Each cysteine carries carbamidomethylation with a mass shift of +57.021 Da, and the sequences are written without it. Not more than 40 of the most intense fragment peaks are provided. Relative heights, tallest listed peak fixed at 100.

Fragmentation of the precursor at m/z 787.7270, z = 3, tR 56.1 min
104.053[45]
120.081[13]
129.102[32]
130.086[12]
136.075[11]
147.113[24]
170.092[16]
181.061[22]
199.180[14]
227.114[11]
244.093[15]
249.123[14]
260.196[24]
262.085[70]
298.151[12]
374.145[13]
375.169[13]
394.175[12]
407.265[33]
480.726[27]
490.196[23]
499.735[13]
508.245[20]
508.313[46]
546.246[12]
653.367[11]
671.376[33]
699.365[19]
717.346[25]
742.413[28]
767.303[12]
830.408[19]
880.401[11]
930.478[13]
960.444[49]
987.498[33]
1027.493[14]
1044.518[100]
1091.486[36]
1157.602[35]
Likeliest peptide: NM(+15.99)LDKVNEMIIGGGMAYTFLK (confident, 99%)
PTMs: oxidation on M2
Monoisotopic mass: 2360.1578 Da
Precursor mass error: +0.6 ppm
Cleavages seen: 15 of 20
Source protein: Phosphoglycerate kinase 2 (PGK2, P07205)
Location: 226-246
Species: Homo sapiens
Measured neutral mass: 2360.159 Da
Annotated peaks: 104.053: imm. M, 120.081: imm. F, 129.102: y1-H2O, 130.086: y1-NH3, 136.075: imm. Y, 147.113: y1, 244.093: int(NE), 249.123: int(TF), 260.196: y2, 262.085: b2, 375.169: b3, 407.265: y3, 480.726: b8²⁺, 490.196: b4, 508.313: y4, 546.246: b9²⁺, 653.367: y5-H2O, 671.376: y5, 742.413: y6, 930.478: y8, 960.444: b8, 987.498: y9, 1027.493: y10-NH3, 1044.518: y10, 1091.486: b9, 1157.602: y11

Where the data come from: Sample organism: Homo sapiens. Sample conditions: material: ejaculated spermatozoa. Cleavage enzyme: trypsin. Fragmentation = HCD.